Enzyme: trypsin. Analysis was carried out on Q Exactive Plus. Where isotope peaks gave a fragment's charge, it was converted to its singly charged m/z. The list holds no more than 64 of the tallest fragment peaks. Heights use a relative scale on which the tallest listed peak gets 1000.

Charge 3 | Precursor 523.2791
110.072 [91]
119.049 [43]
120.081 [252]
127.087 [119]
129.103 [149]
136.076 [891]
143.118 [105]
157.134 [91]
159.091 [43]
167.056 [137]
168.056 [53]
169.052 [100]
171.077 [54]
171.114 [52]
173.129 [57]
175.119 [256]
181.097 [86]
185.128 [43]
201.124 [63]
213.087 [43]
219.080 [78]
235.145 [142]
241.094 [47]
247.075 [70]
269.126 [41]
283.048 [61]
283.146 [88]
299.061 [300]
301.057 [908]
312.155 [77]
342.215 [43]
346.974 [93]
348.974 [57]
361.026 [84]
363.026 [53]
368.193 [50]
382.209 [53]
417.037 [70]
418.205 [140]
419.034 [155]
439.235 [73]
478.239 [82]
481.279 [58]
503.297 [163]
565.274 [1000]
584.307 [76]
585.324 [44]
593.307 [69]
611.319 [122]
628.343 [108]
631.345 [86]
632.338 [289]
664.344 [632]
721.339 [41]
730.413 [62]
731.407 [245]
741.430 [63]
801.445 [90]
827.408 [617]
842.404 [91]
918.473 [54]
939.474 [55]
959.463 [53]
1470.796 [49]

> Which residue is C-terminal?
Arginine, written R.

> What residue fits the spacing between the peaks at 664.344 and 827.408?
Delta = 163.064; match: tyrosine (Y) (residue mass 163.063).

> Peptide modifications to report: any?
Yes, namely carbamylation on K3.

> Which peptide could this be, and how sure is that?
* VAK[Carbamyl]SAAGIYVFNER - 90%

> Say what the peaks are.
565.27 y4
136.08 immonium Y
664.34 y5
827.41 y6
175.12 y1
120.08 immonium F
418.21 y3
611.32 b7-NH3
628.34 b7
143.12 a2
741.43 b8
171.11 b2
342.22 b3

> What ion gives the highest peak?
The peak at m/z 565.274 is assigned to y4, which represents the last 4 residues (FNER), charge 1+.